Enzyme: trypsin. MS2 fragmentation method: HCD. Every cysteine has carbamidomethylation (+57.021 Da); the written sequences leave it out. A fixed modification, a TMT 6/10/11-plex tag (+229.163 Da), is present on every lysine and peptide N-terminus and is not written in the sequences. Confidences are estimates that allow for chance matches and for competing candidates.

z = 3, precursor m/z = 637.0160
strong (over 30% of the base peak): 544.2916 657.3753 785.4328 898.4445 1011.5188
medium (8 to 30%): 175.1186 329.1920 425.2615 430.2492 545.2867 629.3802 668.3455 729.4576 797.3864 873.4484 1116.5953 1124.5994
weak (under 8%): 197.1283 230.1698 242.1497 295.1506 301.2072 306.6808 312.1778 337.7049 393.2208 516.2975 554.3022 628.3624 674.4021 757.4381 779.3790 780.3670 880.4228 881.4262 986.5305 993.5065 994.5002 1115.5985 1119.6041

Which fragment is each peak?
mz,ion
175.1186,y1
312.1778,y2
425.2615,y3
554.3022,y4
668.3455,y5
797.3864,y6
1011.5188,y8
1124.5994,y9
301.2072,b1
430.2492,b2
544.2916,b3
657.3753,b4
785.4328,b5
295.1506,y2-NH3
779.3790,y6-H2O
780.3670,y6-NH3
880.4228,y7-H2O
993.5065,y8-H2O
994.5002,y8-NH3
516.2975,a3
629.3802,a4
757.4381,a5
242.1497,int. LQ
230.1698,whole tag

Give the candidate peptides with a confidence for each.
AENLQLLTENELHR
Confidence: 99%

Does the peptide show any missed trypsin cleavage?
No missed sites.